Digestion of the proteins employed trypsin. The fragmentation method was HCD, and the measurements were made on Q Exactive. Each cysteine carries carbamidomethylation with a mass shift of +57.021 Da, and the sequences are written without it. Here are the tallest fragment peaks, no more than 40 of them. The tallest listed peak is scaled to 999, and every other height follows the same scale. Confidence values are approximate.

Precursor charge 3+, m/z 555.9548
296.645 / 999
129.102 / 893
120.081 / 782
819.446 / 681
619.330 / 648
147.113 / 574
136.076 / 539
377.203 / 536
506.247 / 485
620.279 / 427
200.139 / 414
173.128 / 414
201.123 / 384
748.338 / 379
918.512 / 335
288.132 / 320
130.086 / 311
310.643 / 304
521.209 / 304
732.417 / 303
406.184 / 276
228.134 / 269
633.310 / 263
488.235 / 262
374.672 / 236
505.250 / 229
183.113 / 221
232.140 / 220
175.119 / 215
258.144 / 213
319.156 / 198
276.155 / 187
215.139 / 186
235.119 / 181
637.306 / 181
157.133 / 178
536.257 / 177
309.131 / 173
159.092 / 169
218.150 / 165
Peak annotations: 147.11 = y_1, 276.16 = y_2, 377.20 = y_3, 506.25 = y_4, 619.33 = y_5, 732.42 = y_6, 819.45 = y_7, 918.51 = y_8, 521.21 = b_5, 620.28 = b_6, 310.64 = b_6++, 748.34 = b_7, 374.67 = b_7++, 129.10 = y_1-H2O, 130.09 = y_1-NH3, 258.14 = y_2-H2O, 488.24 = y_4-H2O, 173.13 = SL-CO internal, 183.11 = SL-H2O internal, 200.14 = VQ-CO internal, 201.12 = SL internal, 228.13 = VQ internal, 235.12 = PH internal, 309.13 = HGN internal, 406.18 = PHGN internal, 505.25 = PHGNV internal, 633.31 = PHGNVQ internal
Suggested sequence: DPHGNVQVSLIETEK
Confidence: secure, 99%
Chemical formula: C71H116N20O26
Mass error: +3.4 ppm
Bonds covered: 10 of 14